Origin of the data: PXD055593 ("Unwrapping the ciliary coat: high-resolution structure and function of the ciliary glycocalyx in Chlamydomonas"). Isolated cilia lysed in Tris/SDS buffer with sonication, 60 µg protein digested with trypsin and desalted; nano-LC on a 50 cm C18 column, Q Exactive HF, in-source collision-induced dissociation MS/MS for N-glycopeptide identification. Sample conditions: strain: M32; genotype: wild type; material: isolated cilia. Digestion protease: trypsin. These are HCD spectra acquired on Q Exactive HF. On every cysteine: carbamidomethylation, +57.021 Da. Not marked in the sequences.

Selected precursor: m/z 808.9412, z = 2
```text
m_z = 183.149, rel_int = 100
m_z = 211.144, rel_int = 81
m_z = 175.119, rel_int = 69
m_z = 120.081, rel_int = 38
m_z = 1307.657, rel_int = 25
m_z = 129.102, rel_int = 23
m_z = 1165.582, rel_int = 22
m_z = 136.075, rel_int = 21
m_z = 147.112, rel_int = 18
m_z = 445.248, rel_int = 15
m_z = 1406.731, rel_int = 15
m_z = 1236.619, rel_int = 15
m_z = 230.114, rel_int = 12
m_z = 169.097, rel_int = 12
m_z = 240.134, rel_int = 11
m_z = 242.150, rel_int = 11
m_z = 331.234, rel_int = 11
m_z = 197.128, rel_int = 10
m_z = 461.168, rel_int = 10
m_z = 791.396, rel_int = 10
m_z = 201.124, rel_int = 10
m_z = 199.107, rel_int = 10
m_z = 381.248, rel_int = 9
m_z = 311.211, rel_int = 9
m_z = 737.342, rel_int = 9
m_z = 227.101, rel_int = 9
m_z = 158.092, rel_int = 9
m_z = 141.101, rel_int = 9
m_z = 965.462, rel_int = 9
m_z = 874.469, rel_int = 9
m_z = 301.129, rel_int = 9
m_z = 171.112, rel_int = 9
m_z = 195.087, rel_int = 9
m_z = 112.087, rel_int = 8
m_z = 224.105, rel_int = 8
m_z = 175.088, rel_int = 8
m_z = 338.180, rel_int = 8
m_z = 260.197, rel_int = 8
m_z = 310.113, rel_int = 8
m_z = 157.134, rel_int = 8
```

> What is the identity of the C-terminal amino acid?
Arginine, R.

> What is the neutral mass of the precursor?
First m/z − 1.00728, then × 2: 1615.868 Da.

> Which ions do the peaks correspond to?
Imm-R-NH3 112.087 | Imm-Y 136.075 | y1-NH3 158.092 | int(VA) 171.112 | y1 175.119 | a2 183.149 | int(SL) 201.124 | b2 211.144 | int(AAS) 230.114 | int(VAA) 242.150 | b4 381.248 | y4 445.248 | y8 965.462 | y10 1165.582 | y11 1236.619 | y12 1307.657 | y13 1406.731

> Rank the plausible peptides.
PLVAASLEVYEAAQR (confident)